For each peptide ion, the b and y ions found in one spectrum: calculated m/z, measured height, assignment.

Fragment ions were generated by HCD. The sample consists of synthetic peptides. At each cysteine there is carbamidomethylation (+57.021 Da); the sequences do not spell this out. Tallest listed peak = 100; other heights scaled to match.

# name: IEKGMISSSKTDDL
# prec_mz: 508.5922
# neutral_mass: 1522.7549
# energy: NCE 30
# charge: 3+
|mass|Height|label|
|---:|---:|---:|
|132.1019|14|y1|
|243.1339|100|b2|
|247.1288|3|y2|
|280.1490|1|b5(2+)|
|371.2289|3|b3|
|380.2071|1|b7(2+)|
|428.2504|2|b4|
|531.2866|4|b10(2+)|
|559.2908|15|b5|
|581.8105|3|b11(2+)|
|591.2985|4|y5|
|639.3239|9|b12(2+)|
|672.3749|7|b6|
|678.3304|11|y6|
|696.8374|24|b13(2+)|
|759.4069|2|b7|
|765.3625|16|y7|
|852.3945|16|y8|
//

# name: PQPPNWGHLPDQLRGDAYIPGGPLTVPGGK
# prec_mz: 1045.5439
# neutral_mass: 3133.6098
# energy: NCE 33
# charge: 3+
|mass|Height|label|
|---:|---:|---:|
|147.1128|2|y1|
|204.1343|7|y2|
|226.1186|22|b2|
|261.1557|8|y3|
|323.1714|1|b3|
|358.2085|100|y4|
|457.2769|7|y5|
|490.2822|1|y11(2+)|
|534.2671|1|b5|
|558.3246|3|y6|
|720.3464|1|b6|
|768.4614|1|y8|
|777.3679|1|b7|
|825.4828|1|y9|
|882.5043|1|y10|
|914.4268|1|b8|
|948.5205|2|y19(2+)|
|979.5571|11|y11|
|1021.9952|3|b18(2+)|
|1027.5109|3|b9|
|1054.5604|2|y21(2+)|
|1078.5372|7|b19(2+)|
|1092.6411|1|y12|
|1111.1024|1|y22(2+)|
|1179.6318|1|y23(2+)|
|1184.0851|2|b22(2+)|
|1208.1426|1|y24(2+)|
|1301.1823|1|y25(2+)|
|1326.7416|1|y14|
|1389.2115|1|b26(2+)|
|1406.7301|2|y27(2+)|
|1437.7379|1|b27(2+)|
|1455.2565|4|y28(2+)|
//

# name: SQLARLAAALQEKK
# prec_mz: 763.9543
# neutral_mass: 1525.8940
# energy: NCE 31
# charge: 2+
|mass|Height|label|
|---:|---:|---:|
|147.1128|54|y1|
|216.0979|24|b2|
|275.2078|70|y2|
|404.2504|30|y3|
|406.2429|14|b8(2+)|
|498.3035|12|b10(2+)|
|532.3090|18|y4|
|556.3202|11|b5|
|645.3930|11|y5|
|740.4413|15|b7|
|811.4785|35|b8|
|882.5156|66|b9|
|995.5997|76|b10|
|1123.6582|75|b11|
|1252.7008|100|b12|
|1380.7958|28|b13|
//

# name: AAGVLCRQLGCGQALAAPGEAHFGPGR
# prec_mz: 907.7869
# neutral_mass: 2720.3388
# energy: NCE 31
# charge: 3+
|mass|Height|label|
|---:|---:|---:|
|143.0815|3|b2|
|175.1190|3|y1|
|200.1030|8|b3|
|299.1714|9|b4|
|329.1932|4|y3|
|335.6746|3|y6(2+)|
|371.1932|1|y7(2+)|
|386.2146|13|y4|
|412.2554|3|b5|
|464.2252|4|y9(2+)|
|512.7516|52|y10(2+)|
|533.2831|12|y5|
|548.2701|13|y11(2+)|
|572.2861|1|b6|
|583.7887|2|y12(2+)|
|593.7946|3|b11(2+)|
|622.3054|4|b12(2+)|
|670.3420|7|y6|
|686.3347|27|b13(2+)|
|721.8532|41|b14(2+)|
|728.3872|4|b7|
|741.3791|10|y7|
|778.3952|6|b15(2+)|
|813.9138|4|b16(2+)|
|856.4458|6|b8|
|870.4217|3|y8|
|927.4431|8|y9|
|969.5298|18|b9|
|1024.4958|100|y10|
|1026.5093|16|b21(2+)|
|1095.5330|34|y11|
|1155.5526|3|y22(2+)|
|1166.5702|35|y12|
|1168.5730|5|b23(2+)|
|1186.5819|5|b11|
|1212.0946|4|y23(2+)|
|1243.6034|4|b12|
|1279.6542|12|y13|
|1350.6913|6|y14|
|1371.6620|4|b13|
|1442.6991|6|b14|
|1555.7832|2|b15|
|1626.8203|3|b16|
|1697.8574|6|b17|
//

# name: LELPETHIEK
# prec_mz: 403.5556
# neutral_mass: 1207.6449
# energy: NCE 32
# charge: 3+
|mass|Height|label|
|---:|---:|---:|
|147.1128|27|y1|
|243.1339|40|b2|
|276.1554|8|y2|
|314.1767|3|y5(2+)|
|389.2395|10|y3|
|427.2243|100|y7(2+)|
|483.7664|7|y8(2+)|
|526.2984|7|y4|
|627.3461|22|y5|
|756.3887|19|y6|
|853.4414|35|y7|
//

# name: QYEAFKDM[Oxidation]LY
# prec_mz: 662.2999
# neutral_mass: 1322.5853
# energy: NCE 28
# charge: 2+
|mass|Height|label|
|---:|---:|---:|
|182.0812|100|y1|
|292.1292|46|b2|
|295.1652|45|y2|
|421.1718|32|b3|
|442.2006|10|y3|
|492.2089|8|b4|
|515.2209|7|b8(2+)|
|557.2276|9|y4|
|571.7630|16|b9(2+)|
|639.2773|7|b5|
|685.3225|85|y5|
|767.3723|2|b6|
|832.3909|89|y6|
|882.3992|3|b7|
|903.4280|86|y7|
|1029.4346|9|b8|
|1032.4707|86|y8|
|1142.5187|4|b9|
|1195.5339|17|y9|
//

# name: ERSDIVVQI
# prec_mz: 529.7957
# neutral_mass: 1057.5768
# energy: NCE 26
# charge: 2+
|mass|Height|label|
|---:|---:|---:|
|132.1019|14|y1|
|260.1605|26|y2|
|301.1506|1|b5(2+)|
|350.6848|7|b6(2+)|
|359.2289|8|y3|
|400.2191|12|b7(2+)|
|488.2100|3|b4|
|601.2940|22|b5|
|700.3624|100|b6|
|799.4308|87|b7|
|927.4894|28|b8|
//

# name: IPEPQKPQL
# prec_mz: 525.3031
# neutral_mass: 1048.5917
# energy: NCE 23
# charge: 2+
|mass|Height|label|
|---:|---:|---:|
|132.1019|1|y1|
|211.1441|8|b2|
|260.1605|1|y2|
|340.1867|16|b3|
|355.7134|5|y6(2+)|
|357.2133|6|y3|
|420.2347|2|y7(2+)|
|437.2395|1|b4|
|459.7558|4|b8(2+)|
|468.7611|100|y8(2+)|
|485.3082|2|y4|
|565.2980|2|b5|
|613.3668|1|y5|
|693.3930|4|b6|
|710.4196|36|y6|
|839.4622|11|y7|
|918.5043|1|b8|
|936.5149|6|y8|
//

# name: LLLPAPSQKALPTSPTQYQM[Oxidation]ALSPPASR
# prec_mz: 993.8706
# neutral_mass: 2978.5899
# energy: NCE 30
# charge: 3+
|mass|Height|label|
|---:|---:|---:|
|175.1190|9|y1|
|227.1754|45|b2|
|262.1510|4|y2|
|340.2595|8|b3|
|430.2408|7|y4|
|508.3493|3|b5|
|527.2936|100|y5|
|614.3256|38|y6|
|727.4097|18|y7|
|781.8852|8|y14(2+)|
|798.4468|19|y8|
|825.4012|3|y15(2+)|
|924.4515|9|y17(2+)|
|945.4822|16|y9|
|1019.6248|4|b10|
|1073.5408|10|y10|
|1127.1011|3|b21(2+)|
|1132.7089|14|b11|
|1236.6041|19|y11|
|1236.6312|19|y23(2+)|
|1320.6761|19|y25(2+)|
|1562.7632|6|y14|
|1847.8956|4|y17|
//

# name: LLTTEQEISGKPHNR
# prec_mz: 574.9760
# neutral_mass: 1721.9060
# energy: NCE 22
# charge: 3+
|mass|Height|label|
|---:|---:|---:|
|175.1190|1|y1|
|227.1754|16|b2|
|262.1404|1|y4(2+)|
|328.2231|3|b3|
|354.6986|1|y6(2+)|
|398.2146|1|y7(2+)|
|426.2208|1|y3|
|429.2708|1|b4|
|454.7567|1|y8(2+)|
|519.2780|1|y9(2+)|
|523.2736|4|y4|
|583.3073|4|y10(2+)|
|647.8286|7|y11(2+)|
|698.3524|15|y12(2+)|
|708.3900|1|y6|
|748.8762|100|y13(2+)|
|795.4220|1|y7|
|805.4183|9|y14(2+)|
|815.4146|1|b7|
|908.5061|1|y8|
//

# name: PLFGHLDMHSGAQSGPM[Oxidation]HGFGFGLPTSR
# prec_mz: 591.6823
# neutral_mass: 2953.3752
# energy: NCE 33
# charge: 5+
|mass|Height|label|
|---:|---:|---:|
|175.1190|6|y1|
|211.1441|15|b2|
|230.6293|44|y4(2+)|
|262.1510|6|y2|
|287.1714|4|y5(2+)|
|315.6821|1|y6(2+)|
|358.2125|2|b3|
|363.1987|23|y3|
|379.1833|1|b10(3+)|
|415.2340|1|b4|
|421.8695|1|b12(3+)|
|460.2514|100|y4|
|464.5557|1|b13(3+)|
|512.5735|1|b15(3+)|
|524.7553|5|b9(2+)|
|568.2713|3|b10(2+)|
|573.3355|2|y5|
|588.2825|2|y17(3+)|
|596.7820|3|b11(2+)|
|630.3569|6|y6|
|632.3006|6|b12(2+)|
|639.6226|1|b18(3+)|
|658.6297|5|b19(3+)|
|665.3770|1|b6|
|696.3299|5|b13(2+)|
|707.6525|3|b20(3+)|
|710.3455|1|y13(2+)|
|726.6597|13|b21(3+)|
|739.8459|3|b14(2+)|
|768.3566|3|b15(2+)|
|775.6824|3|b22(3+)|
|780.4039|6|b7|
|782.3723|2|y15(2+)|
|794.6896|8|b23(3+)|
|834.4468|2|y8|
|911.4444|3|b8|
|1048.5033|2|b9|
|1089.4858|1|b21(2+)|
//